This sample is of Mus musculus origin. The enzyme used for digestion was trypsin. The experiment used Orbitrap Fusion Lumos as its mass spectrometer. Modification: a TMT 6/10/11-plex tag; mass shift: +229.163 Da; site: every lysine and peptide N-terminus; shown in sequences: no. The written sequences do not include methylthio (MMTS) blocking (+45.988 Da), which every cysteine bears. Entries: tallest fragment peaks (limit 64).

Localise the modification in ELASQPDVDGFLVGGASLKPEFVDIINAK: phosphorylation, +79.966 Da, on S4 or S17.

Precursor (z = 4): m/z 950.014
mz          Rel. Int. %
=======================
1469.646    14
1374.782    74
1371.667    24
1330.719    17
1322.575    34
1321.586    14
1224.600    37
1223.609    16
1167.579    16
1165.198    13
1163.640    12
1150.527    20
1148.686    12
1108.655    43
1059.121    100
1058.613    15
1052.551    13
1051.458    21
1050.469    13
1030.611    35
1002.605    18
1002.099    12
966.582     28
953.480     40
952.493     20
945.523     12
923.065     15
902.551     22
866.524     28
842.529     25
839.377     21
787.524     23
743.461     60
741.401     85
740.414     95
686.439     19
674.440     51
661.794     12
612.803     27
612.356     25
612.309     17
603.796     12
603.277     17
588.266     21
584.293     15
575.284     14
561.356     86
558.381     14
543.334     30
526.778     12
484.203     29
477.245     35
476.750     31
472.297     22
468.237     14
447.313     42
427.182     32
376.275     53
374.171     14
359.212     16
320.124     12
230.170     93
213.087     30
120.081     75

Supporting ion data: y15^2 at 1030.611, y16^2 at 1059.121 and y17^2 at 1108.655. Fit: S4, not S17. The site turns out to be S4: ELAS[Phospho]QPDVDGFLVGGASLKPEFVDIINAK.

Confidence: 99%
Marked peaks:
m/z 376.275: y1
m/z 447.313: y2
m/z 561.356: y3
m/z 674.440: y4
m/z 787.524: y5
m/z 902.551: y6
m/z 1148.686: y8
m/z 1374.782: y10
m/z 866.524: y11^2
m/z 923.065: y12^2
m/z 966.582: y13^2
m/z 1002.099: y14^2
m/z 1030.611: y15^2
m/z 1059.121: y16^2
m/z 1108.655: y17^2
m/z 1165.198: y18^2
m/z 359.212: b1
m/z 472.297: b2
m/z 543.334: b3
m/z 1050.469: b7
m/z 1321.586: b10
m/z 612.356: b4-98
m/z 740.414: b5-98
m/z 952.493: b7-98
m/z 1223.609: b10-98
m/z 213.087: int PD
m/z 320.124: int DGF
m/z 374.171: int PEF
m/z 427.182: int PDVD
m/z 484.203: int PDVDG
m/z 558.381: int SLK
m/z 588.266: int PEFVD
m/z 120.081: imm(F)
m/z 230.170: tag ion
m/z 1002.605: y14^2 iso1